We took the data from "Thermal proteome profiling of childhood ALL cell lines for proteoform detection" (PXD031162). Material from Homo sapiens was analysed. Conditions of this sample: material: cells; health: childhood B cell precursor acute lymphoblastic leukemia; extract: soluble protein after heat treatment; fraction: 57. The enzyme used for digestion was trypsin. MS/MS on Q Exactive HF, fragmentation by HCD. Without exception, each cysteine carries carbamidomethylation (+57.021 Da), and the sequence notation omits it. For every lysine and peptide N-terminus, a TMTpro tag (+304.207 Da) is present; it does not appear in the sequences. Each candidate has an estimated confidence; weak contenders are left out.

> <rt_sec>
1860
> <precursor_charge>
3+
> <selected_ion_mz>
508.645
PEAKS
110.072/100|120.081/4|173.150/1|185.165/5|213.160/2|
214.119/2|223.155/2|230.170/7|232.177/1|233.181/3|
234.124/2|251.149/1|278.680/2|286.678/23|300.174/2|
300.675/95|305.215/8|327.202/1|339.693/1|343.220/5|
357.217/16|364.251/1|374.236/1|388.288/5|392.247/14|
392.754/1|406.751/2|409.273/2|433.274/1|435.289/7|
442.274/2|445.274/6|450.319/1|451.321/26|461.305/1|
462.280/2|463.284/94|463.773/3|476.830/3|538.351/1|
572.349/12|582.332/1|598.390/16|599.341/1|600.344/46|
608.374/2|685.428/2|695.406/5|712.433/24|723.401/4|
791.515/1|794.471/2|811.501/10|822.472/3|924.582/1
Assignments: 110.072 H immonium; 120.081 F immonium; 185.165 LV-CO internal; 213.160 LV internal; 214.119 VN internal; 223.155 HL-CO internal; 251.149 HL internal; 300.675 b3(2+); 305.215 whole tag; 327.202 LVN internal; 357.217 b4(2+); 364.251 a1; 392.247 b1; 406.751 b5(2+); 435.289 a2; 445.274 b2-H2O; 451.321 y1; 463.284 b2; 463.773 b6(2+); 572.349 a3; 582.332 b3-H2O; 598.390 y2; 600.344 b3; 712.433 y3; 811.501 y4; 924.582 y5
Best hit: SAHLVNFK (almost certain, 99%)
Modified residues: only the fixed ones; Intensity explained: 85%; Bonds covered: 7 of 7; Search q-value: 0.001; Measured neutral mass: 1522.913 Da; Residues the ladder does not order: none